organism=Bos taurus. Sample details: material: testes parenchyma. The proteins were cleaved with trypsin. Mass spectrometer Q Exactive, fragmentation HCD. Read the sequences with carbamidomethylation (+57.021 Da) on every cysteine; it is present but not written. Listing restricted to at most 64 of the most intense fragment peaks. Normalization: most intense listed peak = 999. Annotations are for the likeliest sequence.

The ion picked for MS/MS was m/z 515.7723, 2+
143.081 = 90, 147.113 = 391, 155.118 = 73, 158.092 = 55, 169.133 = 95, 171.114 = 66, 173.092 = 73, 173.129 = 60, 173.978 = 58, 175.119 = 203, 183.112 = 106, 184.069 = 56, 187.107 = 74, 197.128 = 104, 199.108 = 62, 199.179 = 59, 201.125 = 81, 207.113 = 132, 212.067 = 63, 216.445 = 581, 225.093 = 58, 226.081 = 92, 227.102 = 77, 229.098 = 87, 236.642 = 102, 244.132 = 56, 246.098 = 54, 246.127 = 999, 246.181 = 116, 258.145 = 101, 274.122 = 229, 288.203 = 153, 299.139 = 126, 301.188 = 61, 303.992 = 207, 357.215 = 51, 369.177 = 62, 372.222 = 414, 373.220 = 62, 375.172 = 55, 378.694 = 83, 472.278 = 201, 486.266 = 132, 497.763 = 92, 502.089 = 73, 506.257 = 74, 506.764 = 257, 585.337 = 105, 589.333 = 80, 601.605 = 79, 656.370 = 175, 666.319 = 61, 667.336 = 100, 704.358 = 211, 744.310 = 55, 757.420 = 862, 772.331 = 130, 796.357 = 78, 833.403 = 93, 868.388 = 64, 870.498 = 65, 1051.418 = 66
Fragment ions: y1 +K = 147.113, y4 +PGA = 372.222, y5 +N = 486.266, y6 +V = 585.337, y7 +A = 656.370, y8 +T = 757.420, y9 +L = 870.498, b2 +CL = 274.122, b3 +T = 375.172, y2-NH3 = 201.125, y3-NH3 = 258.145, b8-NH3 = 796.357, a2 = 246.127, prec-H2O²⁺ = 506.764, int. AV = 171.114, int. TA = 173.092
Likeliest peptide: CLTAVNPGAK (99%)
Modifications: only the fixed ones
Chemical formula: C43H75N13O14S
Theoretical neutral mass: 1029.5277 Da
Mass error: +2.3 ppm
Taxon: Bos taurus